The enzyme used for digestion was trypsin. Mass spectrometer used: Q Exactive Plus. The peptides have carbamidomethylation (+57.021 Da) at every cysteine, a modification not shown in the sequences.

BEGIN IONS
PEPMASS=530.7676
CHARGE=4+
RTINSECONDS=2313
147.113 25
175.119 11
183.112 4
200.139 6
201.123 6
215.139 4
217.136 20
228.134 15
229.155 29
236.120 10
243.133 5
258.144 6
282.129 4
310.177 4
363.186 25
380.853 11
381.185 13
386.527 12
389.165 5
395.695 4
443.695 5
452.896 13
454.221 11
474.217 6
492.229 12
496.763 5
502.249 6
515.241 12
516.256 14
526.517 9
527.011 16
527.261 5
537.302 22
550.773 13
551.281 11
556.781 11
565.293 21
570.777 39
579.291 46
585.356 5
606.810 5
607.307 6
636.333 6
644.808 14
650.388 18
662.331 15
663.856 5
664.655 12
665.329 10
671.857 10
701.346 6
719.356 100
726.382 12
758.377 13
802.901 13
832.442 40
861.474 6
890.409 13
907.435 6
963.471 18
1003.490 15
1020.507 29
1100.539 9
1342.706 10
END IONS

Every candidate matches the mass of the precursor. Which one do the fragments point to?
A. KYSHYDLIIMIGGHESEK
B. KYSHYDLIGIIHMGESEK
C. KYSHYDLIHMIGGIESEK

Choice C, KYSHYDLIHMIGGIESEK.

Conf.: confident
Interpreted peaks: 147.113 = y1 | 215.139 = internal IE-CO | 228.134 = internal IGG | 243.133 = internal IE | 258.144 = y2-H2O | 363.186 = y3 | 386.527 = b9^3 | 389.165 = b6-NH3^2 | 454.221 = b7^2 | 474.217 = y4-H2O | 492.229 = y4 | 502.249 = b8-NH3^2 | 516.256 = b4 | 526.517 = prec-NH3^4 | 550.773 = y10^2 | 570.777 = b9-NH3^2 | 579.291 = b9^2 | 607.307 = y11^2 | 644.808 = b10^2 | 662.331 = y6 | 663.856 = y12^2 | 664.655 = y17^3 | 701.346 = b11^2 | 719.356 = y7 | 758.377 = b13^2 | 802.901 = y14^2 | 832.442 = y8 | 890.409 = b7-NH3 | 907.435 = b7 | 963.471 = y9 | 1003.490 = b8-NH3 | 1020.507 = b8 | 1100.539 = y10